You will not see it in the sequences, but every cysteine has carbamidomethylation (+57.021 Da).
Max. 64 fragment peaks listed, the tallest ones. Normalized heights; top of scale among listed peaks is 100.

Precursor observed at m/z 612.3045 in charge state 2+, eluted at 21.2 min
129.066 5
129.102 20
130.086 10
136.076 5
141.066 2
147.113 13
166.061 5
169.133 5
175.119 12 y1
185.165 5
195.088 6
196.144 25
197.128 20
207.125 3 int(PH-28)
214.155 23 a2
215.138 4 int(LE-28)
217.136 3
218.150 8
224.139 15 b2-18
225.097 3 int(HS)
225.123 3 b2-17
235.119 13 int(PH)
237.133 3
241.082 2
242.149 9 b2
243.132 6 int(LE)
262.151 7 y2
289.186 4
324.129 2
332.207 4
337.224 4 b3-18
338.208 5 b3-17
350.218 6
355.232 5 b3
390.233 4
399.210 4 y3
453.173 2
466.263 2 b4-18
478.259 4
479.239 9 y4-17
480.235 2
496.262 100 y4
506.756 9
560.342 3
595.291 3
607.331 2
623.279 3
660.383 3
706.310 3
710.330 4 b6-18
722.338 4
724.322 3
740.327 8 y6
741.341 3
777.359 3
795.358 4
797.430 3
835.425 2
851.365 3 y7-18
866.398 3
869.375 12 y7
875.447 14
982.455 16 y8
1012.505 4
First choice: QLLEEDPHSR [high]
Modifications: none | Formula: C51H82N16O19 | Calculated mass: 1222.5942 Da | Explained intensity: 54% | Bond coverage: 7 of 9 | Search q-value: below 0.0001 | Protein: Probable transporter (PMI0653, B4ESZ2) | Residues: 324-333 | Observed mass: 1222.594 Da
Likely co-fragmented peptide: LVHGEEGLTAAK (2+), giving y1 147.113, y2 218.150, y3 289.186, b3 350.218, y4 390.233, y6 560.342, b8 835.425, y9 875.447, y10 1012.505

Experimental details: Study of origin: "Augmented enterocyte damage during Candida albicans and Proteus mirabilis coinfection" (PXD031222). The study's record names Candida albicans and Proteus mirabilis HI4320. Experimental condition: strain: HI4320; medium: KBM cell culture medium; treatment: none (unconditioned medium); time: 5 h. The digesting enzyme was trypsin. The peptides were measured on Q Exactive HF.